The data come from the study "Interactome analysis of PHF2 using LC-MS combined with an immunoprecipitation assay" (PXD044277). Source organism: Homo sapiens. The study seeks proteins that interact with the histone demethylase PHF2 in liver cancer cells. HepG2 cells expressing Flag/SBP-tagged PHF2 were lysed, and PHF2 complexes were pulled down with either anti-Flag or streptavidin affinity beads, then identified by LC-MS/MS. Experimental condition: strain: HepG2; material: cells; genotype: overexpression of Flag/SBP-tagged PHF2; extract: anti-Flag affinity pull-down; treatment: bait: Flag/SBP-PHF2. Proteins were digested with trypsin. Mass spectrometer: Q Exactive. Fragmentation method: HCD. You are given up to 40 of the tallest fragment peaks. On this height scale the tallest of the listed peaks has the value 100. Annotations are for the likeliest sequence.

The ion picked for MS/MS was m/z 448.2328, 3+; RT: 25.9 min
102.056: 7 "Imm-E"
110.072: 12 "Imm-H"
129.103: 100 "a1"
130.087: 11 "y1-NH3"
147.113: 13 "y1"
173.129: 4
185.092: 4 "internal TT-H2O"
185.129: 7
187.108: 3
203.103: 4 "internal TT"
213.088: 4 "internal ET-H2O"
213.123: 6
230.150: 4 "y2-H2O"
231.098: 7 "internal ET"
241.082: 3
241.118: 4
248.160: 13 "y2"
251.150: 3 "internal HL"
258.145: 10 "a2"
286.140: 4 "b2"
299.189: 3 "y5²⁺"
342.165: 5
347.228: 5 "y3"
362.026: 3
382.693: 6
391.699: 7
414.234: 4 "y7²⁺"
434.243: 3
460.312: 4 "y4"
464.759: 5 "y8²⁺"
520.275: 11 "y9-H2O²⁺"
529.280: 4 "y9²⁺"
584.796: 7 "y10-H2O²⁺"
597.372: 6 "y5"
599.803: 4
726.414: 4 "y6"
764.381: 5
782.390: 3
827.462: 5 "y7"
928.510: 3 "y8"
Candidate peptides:
1. [+57.0215]-VEETTEHLVTK (low, 50%)
2. VE[+57.0215]ETTEHLVTK (very low, 25%)
3. other (very low, 25%)